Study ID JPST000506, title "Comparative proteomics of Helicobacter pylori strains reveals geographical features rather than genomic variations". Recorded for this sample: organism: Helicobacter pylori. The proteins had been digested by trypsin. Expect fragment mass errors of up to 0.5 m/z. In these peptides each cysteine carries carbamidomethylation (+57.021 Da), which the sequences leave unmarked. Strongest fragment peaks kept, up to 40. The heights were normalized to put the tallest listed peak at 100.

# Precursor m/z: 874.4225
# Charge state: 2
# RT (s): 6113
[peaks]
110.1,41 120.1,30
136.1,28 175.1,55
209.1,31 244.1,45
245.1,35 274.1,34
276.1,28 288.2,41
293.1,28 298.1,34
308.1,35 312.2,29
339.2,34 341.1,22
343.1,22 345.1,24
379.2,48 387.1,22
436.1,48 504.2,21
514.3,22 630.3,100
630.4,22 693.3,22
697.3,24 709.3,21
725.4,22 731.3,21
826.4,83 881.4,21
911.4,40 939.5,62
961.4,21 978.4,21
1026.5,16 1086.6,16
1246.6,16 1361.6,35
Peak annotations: y1 (175.1) | y2 (274.1) | y7 (725.4) | y8 (826.4) | y9 (939.5) | y10 (1086.6) | y11 (1246.6) | y12 (1361.6) | b3 (387.1) | b2-H2O (209.1) | imm H (110.1) | imm F (120.1)
Best candidate: ILCDCFLTSGLGHVR [99%]
PTMs: only the fixed ones | Precursor mass error: -13.8 ppm | Intensity explained: 34% | Bonds covered: 8 of 14 | Protein: Pseudaminic acid cytidylyltransferase and UDP-2,4-diacetamido-2,4,6-trideoxy-beta-L-altropyranose hydrolase (HP_0326, O25093) | Location: 232-246 | Species: Helicobacter pylori